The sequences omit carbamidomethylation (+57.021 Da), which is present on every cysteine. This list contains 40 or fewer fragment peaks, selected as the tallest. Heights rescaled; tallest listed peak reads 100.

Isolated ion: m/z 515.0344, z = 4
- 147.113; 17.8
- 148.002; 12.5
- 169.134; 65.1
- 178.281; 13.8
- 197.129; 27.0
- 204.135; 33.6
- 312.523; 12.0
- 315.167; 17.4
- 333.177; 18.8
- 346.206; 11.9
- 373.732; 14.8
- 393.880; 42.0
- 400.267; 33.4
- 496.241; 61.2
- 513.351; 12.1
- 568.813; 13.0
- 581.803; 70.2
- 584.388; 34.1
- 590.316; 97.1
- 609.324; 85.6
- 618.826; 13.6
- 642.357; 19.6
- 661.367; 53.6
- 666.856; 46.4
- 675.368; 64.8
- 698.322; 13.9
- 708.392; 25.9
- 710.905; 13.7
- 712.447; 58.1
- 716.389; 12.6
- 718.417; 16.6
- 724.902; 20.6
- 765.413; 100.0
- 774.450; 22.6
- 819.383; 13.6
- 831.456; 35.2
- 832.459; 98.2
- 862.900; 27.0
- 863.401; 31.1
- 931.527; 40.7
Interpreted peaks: y1+ at 147.113, y2+ at 204.135, y3+ at 333.177, y4+ at 496.241, y5+ at 609.324, y6+ at 708.392, y7+ at 765.413, b10++ at 590.316, b10+++ at 393.880, b12++ at 675.368, b13++ at 724.902, y3-H2O+ at 315.167, b7-H2O+ at 832.459, b10-NH3++ at 581.803, b12-NH3++ at 666.856, b13-NH3++ at 716.389
Candidate sequences:
1) [Carbamyl]-RGRDKPPLTDIGVLYEGK (prob. 35%)
2) anything else (prob. 65%)

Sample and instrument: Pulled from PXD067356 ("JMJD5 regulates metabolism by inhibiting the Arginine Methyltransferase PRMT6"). Organisms in this study: Homo sapiens and Mus musculus. Sample conditions: genotype: JMJD5 wild type. The digest was prepared with trypsin. For these measurements the instrument was Orbitrap Fusion Lumos and fragmentation was done by HCD.